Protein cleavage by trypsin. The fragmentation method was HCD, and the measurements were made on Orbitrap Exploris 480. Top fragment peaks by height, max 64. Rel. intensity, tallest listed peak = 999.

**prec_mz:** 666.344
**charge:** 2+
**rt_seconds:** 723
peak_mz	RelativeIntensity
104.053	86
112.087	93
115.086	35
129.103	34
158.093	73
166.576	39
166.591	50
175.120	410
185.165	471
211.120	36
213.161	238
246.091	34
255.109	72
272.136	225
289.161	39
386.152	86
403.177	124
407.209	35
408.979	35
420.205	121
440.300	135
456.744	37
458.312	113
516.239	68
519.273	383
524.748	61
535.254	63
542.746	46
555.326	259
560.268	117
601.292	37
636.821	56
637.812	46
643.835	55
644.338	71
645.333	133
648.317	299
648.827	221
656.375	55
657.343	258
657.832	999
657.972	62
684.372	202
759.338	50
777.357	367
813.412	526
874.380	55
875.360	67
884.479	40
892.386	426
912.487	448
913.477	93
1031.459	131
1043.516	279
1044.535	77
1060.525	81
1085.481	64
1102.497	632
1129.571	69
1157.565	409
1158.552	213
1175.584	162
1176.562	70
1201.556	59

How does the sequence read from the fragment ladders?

Precursor m/z 666.344 at 2+ works out to 1330.673 Da neutral mass.

Take water plus a proton (19.018) as the start and read the y series from the C-terminus:
y1 175.120: +156.102 = R
y2 289.161: +114.041 = N
y3 420.205: +131.044 = M
y4 519.273: +99.068 = V
y5 648.317: +129.044 = E
y6 777.357: +129.040 = E
y7 892.386: +115.029 = D
Mass difference, last y ion to MH+: 439.29 = a stretch that the mass alone does not identify

Stepping through the b ions from the N-terminus, beginning from a proton (1.007):
b2 213.161: +212.154 = possibly L/I + V
b4 440.300: +227.139 = possibly A + R, or L/I + N, or Q + V
b5 555.326: +115.026 = D
b6 684.372: +129.046 = E
b7 813.412: +129.040 = E
b8 912.487: +99.075 = V
b9 1043.516: +131.029 = M
b10 1157.565: +114.049 = N
Gap from the last b ion to MH+ - H2O: 156.11 = R

Together the steps give (212.154 Da)(227.139 Da)DEEVMNR, with each open stretch written as its mass.

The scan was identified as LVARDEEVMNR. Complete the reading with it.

212.154 Da is LV, whose residues add up to 212.152.
227.139 Da is AR, whose residues add up to 227.138.
The whole peptide comes to 1330.666 Da, against 1330.673 measured.

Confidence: 99%
What each peak is:
| m/z | ion |
|---|---|
| 175.120 | y1 |
| 289.161 | y2 |
| 420.205 | y3 |
| 519.273 | y4 |
| 648.317 | y5 |
| 777.357 | y6 |
| 892.386 | y7 |
| 524.748 | y8++ |
| 560.268 | y9++ |
| 213.161 | b2 |
| 440.300 | b4 |
| 555.326 | b5 |
| 684.372 | b6 |
| 813.412 | b7 |
| 407.209 | b7++ |
| 912.487 | b8 |
| 456.744 | b8++ |
| 1043.516 | b9 |
| 1157.565 | b10 |
| 158.093 | y1-NH3 |
| 272.136 | y2-NH3 |
| 403.177 | y3-NH3 |
| 874.380 | y7-H2O |
| 875.360 | y7-NH3 |
| 1031.459 | y8-NH3 |
| 516.239 | y8-NH3++ |
| 1102.497 | y9-NH3 |
| 1201.556 | y10-NH3 |
| 601.292 | y10-NH3++ |
| 185.165 | a2 |
| 656.375 | a6 |
| 1129.571 | a10 |
| 657.343 | precursor-H2O++ |
| 657.832 | precursor-NH3++ |
| 246.091 | int(MN) |
| 104.053 | M immonium |
| 112.087 | R-NH3 immonium |